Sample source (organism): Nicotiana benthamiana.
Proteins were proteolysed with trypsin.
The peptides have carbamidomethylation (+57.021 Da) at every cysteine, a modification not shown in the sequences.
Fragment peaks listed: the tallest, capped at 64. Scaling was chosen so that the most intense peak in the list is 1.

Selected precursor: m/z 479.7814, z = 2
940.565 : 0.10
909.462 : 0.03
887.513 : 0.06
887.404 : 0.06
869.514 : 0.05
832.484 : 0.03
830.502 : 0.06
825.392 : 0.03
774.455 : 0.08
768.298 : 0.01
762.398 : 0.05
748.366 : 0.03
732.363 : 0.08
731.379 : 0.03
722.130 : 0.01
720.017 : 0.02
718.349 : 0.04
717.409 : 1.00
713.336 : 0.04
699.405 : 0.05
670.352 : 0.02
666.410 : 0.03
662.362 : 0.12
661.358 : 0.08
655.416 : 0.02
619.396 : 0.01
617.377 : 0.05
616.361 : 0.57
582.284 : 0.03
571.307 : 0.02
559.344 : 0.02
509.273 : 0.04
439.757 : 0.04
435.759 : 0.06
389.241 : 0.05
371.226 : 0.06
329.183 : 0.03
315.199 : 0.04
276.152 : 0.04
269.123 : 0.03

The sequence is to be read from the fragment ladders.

Precursor: m/z 479.7814; charge: 2+; neutral mass: 957.548 Da.

y series, C-terminal end first, starting from the mass of water plus a proton (19.018):
y2 276.152: +257.134 = maybe A + W, or E + K, or R + T; order not shown
y3 389.241: +113.089 = L/I
y5 559.344: +170.103 = maybe A + V, or G + L/I; order not shown
y6 616.361: +57.017 = G
y7 717.409: +101.048 = T
y8 830.502: +113.093 = L/I
y9 887.513: +57.011 = G
From the last y ion to the intact peptide (MH+): 71.04 = A

Partial sequence: AGLTG<170.103>L<257.134>. Read L as L or I.

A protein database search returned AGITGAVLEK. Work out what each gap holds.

AV weighs 170.106, for the gap of 170.103.
EK weighs 257.138, for the gap of 257.134.
Total: 957.549 Da calculated, 957.548 Da from the precursor.

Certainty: 0.99
Identified fragments: 276.152: y2, 371.226: y3-H2O, 389.241: y3, 559.344: y5, 616.361: y6, 699.405: y7-H2O, 717.409: y7, 830.502: y8, 869.514: y9-H2O, 887.513: y9